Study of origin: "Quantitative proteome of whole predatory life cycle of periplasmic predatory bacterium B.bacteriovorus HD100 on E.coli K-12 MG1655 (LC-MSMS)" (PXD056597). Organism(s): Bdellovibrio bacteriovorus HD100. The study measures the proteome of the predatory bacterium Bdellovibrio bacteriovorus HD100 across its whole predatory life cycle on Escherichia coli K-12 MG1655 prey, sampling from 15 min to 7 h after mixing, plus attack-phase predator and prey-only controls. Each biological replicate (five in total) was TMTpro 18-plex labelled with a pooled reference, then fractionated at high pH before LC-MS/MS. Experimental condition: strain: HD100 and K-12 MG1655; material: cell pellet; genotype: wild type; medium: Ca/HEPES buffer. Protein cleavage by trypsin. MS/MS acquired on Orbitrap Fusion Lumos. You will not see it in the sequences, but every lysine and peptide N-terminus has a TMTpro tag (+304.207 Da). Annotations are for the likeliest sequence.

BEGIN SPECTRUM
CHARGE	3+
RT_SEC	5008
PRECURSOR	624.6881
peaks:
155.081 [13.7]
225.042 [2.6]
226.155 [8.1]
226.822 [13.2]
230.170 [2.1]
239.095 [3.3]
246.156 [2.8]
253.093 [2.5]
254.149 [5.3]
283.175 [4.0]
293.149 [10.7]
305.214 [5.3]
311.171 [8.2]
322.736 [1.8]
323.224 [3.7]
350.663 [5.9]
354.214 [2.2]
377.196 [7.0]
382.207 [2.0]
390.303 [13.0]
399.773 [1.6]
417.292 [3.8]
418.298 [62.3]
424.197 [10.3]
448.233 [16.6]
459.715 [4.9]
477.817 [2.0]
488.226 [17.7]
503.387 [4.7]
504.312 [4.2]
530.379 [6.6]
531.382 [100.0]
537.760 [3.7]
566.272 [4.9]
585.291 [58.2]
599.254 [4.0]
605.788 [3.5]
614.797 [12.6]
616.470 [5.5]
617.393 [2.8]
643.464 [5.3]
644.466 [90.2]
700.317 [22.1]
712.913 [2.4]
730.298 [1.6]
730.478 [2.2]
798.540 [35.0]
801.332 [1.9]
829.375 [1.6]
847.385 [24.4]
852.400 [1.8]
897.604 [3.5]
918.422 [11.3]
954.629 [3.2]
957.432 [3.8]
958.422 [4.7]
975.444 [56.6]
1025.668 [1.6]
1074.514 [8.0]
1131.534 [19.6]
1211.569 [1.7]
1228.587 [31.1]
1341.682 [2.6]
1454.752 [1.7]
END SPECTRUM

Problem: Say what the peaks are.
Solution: 531.38 b2 | 644.47 b3 | 418.30 b1 | 585.29 y5 | 975.44 y9 | 798.54 b5 | 1228.59 y12 | 847.39 y7 | 700.32 y6 | 1131.53 y11 | 488.23 y9(2+) | 448.23 y4 | 155.08 int(PG) | 390.30 a1 | 614.80 y12(2+) | 918.42 y8 | 293.15 y5(2+) | 424.20 y7(2+) | 311.17 int(PGVG) | 1074.51 y10 | 377.20 y3 | 350.66 y6(2+) | 616.47 a3 | 305.21 intact tag | 254.15 int(PGV) | 459.72 y8(2+) | 566.27 y11(2+) | 503.39 a2 | 958.42 y9-NH3 | 957.43 y9-H2O | 537.76 y10(2+) | 605.79 y12-H2O(2+) | 897.60 b6 | 954.63 b7 | 246.16 y2 | 1341.68 y13 | 253.09 int(DH) | 712.91 b11(2+) | 382.21 int(PGVGA) | 1211.57 y12-NH3 | 1454.75 y14 | 829.38 y7-H2O | 1025.67 b8

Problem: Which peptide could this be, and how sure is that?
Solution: IILPGVGAFDHAMAR [99%]